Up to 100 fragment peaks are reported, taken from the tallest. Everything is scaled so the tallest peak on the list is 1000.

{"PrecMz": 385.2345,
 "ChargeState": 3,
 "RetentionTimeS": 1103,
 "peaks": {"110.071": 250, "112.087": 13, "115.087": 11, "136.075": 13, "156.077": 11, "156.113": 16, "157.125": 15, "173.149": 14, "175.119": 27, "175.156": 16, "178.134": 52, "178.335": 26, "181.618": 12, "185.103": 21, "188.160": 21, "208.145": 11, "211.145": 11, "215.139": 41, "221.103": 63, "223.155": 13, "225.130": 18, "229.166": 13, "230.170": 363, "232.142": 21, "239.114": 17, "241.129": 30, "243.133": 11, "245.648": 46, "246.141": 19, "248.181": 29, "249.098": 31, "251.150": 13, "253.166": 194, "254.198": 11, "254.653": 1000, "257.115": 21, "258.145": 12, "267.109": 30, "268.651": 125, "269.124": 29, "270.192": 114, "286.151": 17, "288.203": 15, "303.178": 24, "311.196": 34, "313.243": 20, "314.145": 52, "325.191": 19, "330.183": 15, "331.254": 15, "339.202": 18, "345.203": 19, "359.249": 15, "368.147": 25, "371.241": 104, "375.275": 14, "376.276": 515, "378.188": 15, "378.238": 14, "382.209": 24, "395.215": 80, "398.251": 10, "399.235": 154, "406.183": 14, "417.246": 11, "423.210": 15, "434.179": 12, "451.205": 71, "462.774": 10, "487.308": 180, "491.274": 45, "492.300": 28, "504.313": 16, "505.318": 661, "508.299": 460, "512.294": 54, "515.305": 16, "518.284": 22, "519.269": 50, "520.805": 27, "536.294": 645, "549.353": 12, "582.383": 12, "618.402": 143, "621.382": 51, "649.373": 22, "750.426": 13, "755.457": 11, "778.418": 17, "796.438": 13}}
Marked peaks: [(376.276, "y1+ +K[+229.1629]"), (505.318, "y2+ +E"), (253.166, "y2++"), (618.402, "y3+ +L"), (755.457, "y4+ +H"), (378.238, "y4++"), (520.805, "y6++ +RE"), (270.192, "b2+ +IR"), (399.235, "b3+ +E"), (536.294, "b4+ +H"), (268.651, "b4++"), (649.373, "b5+ +L"), (325.191, "b5++"), (778.418, "b6+ +E"), (359.249, "y1-NH3+"), (487.308, "y2-H2O+"), (512.294, "y6-NH3++"), (382.209, "b3-NH3+"), (518.284, "b4-H2O+"), (519.269, "b4-NH3+"), (371.241, "a3+"), (508.299, "a4+"), (621.382, "a5+"), (750.426, "a6+"), (215.139, "int. LE-CO"), (223.155, "int. HL-CO"), (239.114, "int. EH-CO"), (243.133, "int. LE"), (249.098, "int. EH-H2O"), (251.150, "int. HL"), (267.109, "int. EH"), (286.151, "int. RE"), (423.210, "int. REH"), (110.071, "imm(H)"), (112.087, "imm(R-NH3)"), (230.170, "whole tag")]
Matches:
1. IREHLEK[+229.1629] [90%]
2. LREHIEK[+229.1629] [5%]
The I/L forms fit the peaks equally well.
Modified residues: a TMT 6/10/11-plex tag on K7 | Molecular formula: C48[13C]4H89N14[15N]O14 | Calculated mass: 1152.6818 Da | Mass error: -0.1 ppm | Explained intensity: 67% | Bonds covered: 6 of 6 | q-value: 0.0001 | Neutral mass: 1152.682 Da | Order taken from the database: none

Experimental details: Organism of origin: Homo sapiens. Sample details: material: cultured cells. Proteolysis: trypsin. MS2 spectra: HCD, acquired on Orbitrap Fusion Lumos.